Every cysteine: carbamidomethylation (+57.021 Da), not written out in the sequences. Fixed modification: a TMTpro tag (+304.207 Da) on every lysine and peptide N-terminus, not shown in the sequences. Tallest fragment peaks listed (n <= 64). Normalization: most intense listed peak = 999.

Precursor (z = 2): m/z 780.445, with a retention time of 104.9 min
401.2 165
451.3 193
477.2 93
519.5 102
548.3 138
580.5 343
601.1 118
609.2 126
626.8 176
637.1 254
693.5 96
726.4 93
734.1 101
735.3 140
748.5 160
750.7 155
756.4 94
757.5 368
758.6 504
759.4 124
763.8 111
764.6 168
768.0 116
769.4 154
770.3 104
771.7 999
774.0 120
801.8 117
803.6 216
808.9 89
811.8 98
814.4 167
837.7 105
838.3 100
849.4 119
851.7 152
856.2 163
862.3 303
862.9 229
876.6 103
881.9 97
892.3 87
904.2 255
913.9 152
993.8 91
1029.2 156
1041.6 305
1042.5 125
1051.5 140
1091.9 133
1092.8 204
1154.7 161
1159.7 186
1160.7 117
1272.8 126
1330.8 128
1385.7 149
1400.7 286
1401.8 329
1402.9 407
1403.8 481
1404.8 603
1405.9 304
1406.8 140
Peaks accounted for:
401.2	y3 +LLR
803.6	y6 +CLE
1041.6	y8 +HT
1154.7	y9 +L
519.5	b2 +TL
757.5	b4 +HT
1159.7	b7 +CLE
580.5	b7 2+
1272.8	b8 +L
1385.7	b9 +L
771.7	p-H2O 2+
1042.5	y8 isotope
1160.7	b7 isotope
Proposed peptides:
  TLHTCLELLR | confident
Molecular formula: C62[13C]7H119N17[15N]2O19S
Monoisotopic mass: 1558.8826 Da
Explained intensity: 27%
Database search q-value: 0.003
Protein match: Double-strand break repair protein MRE11 (MRE11, P49959)

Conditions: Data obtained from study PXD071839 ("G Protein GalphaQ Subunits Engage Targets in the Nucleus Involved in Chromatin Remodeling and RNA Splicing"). The origin of the sample is Homo sapiens. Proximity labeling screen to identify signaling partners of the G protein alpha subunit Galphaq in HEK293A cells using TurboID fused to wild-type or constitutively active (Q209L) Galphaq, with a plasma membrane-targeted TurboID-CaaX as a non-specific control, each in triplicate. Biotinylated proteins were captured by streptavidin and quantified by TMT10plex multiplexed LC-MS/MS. Digested with trypsin. Fragmentation was carried out by CID, with Orbitrap Fusion as the instrument. Expect fragment mass errors of up to 0.5 m/z.